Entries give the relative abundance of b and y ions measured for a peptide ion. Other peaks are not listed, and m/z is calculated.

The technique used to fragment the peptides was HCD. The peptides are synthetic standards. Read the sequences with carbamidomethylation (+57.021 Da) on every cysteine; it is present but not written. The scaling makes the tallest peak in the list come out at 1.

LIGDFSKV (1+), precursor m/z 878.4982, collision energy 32
(227.175 m/z, 0.560) = b2, (246.181 m/z, 0.830) = y2, (284.197 m/z, 0.120) = b3
(333.213 m/z, 0.740) = y3, (399.224 m/z, 0.800) = b4, (480.282 m/z, 0.810) = y4
(546.292 m/z, 0.300) = b5, (595.309 m/z, 0.240) = y5, (633.324 m/z, 0.210) = b6
(652.330 m/z, 1.000) = y6, (761.419 m/z, 0.390) = b7, (765.414 m/z, 0.280) = y7

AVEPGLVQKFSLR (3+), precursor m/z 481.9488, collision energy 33
(171.113 m/z, 0.460) = b2, (175.119 m/z, 0.150) = y1, (288.203 m/z, 0.040) = y2
(300.155 m/z, 0.030) = b3, (325.703 m/z, 0.010) = y5^2, (375.235 m/z, 0.140) = y3
(389.732 m/z, 0.020) = y6^2, (397.208 m/z, 0.010) = b4, (439.266 m/z, 0.150) = y7^2
(495.808 m/z, 0.060) = y8^2, (522.303 m/z, 0.310) = y4, (524.319 m/z, 0.260) = y9^2
(572.846 m/z, 1.000) = y10^2, (637.367 m/z, 0.080) = y11^2, (650.398 m/z, 0.370) = y5
(778.457 m/z, 0.530) = y6, (877.525 m/z, 0.330) = y7, (990.609 m/z, 0.040) = y8
(1047.631 m/z, 0.130) = y9

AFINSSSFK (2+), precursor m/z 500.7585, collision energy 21
(147.113 m/z, 0.020) = y1, (219.113 m/z, 0.510) = b2, (294.181 m/z, 0.020) = y2
(332.197 m/z, 0.110) = b3, (381.213 m/z, 0.020) = y3, (391.706 m/z, 0.170) = y7^2
(446.240 m/z, 0.020) = b4, (465.240 m/z, 0.140) = y8^2, (468.245 m/z, 0.040) = y4
(555.277 m/z, 0.120) = y5, (669.320 m/z, 0.580) = y6, (782.404 m/z, 1.000) = y7
(929.473 m/z, 0.030) = y8

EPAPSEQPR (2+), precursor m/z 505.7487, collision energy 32
(175.119 m/z, 0.060) = y1, (227.103 m/z, 0.040) = b2, (272.172 m/z, 0.260) = y2
(298.140 m/z, 0.010) = b3, (357.182 m/z, 1.000) = y6^2, (392.701 m/z, 0.070) = y7^2
(400.230 m/z, 0.190) = y3, (441.227 m/z, 0.020) = y8^2, (529.273 m/z, 0.220) = y4
(616.305 m/z, 0.610) = y5, (713.358 m/z, 0.910) = y6, (784.395 m/z, 0.390) = y7
(881.448 m/z, 0.010) = y8